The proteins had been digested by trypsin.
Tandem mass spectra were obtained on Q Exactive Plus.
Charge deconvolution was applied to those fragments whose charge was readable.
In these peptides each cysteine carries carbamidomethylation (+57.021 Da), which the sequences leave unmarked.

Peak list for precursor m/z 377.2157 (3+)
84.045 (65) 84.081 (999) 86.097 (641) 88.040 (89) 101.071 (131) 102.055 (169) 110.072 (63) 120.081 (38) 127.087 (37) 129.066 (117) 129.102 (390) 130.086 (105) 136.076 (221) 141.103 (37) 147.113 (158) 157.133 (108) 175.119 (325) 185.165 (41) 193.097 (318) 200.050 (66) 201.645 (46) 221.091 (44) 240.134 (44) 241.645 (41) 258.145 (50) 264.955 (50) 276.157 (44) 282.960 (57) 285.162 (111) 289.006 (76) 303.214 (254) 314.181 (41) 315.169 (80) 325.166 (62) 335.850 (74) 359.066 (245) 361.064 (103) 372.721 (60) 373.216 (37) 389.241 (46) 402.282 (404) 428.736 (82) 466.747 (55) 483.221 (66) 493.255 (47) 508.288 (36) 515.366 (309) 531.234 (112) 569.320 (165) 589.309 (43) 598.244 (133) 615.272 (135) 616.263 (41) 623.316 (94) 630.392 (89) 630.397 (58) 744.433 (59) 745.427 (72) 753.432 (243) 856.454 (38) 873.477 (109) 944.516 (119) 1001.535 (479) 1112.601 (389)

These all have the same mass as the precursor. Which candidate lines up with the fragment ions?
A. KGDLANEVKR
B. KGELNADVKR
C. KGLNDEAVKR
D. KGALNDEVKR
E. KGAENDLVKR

Answer: E
Matched b and y fragment ions: 6 for A, 7 for B, 6 for C, 7 for D and 12 for E.

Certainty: 0.99
Identified fragments: 84.045 [immonium E-H2O], 84.081 [immonium K-NH3], 86.097 [immonium L/I], 88.040 [immonium D], 102.055 [immonium E], 120.081 [b3-H2O^2], 175.119 [y1], 201.645 [y3^2], 240.134 [b3-NH3], 303.214 [y2], 372.721 [y6^2], 402.282 [y3], 483.221 [b5-NH3], 515.366 [y4], 598.244 [b6-NH3], 615.272 [b6], 630.392 [y5], 744.433 [y6], 856.454 [y7-NH3], 873.477 [y7], 944.516 [y8], 1001.535 [y9]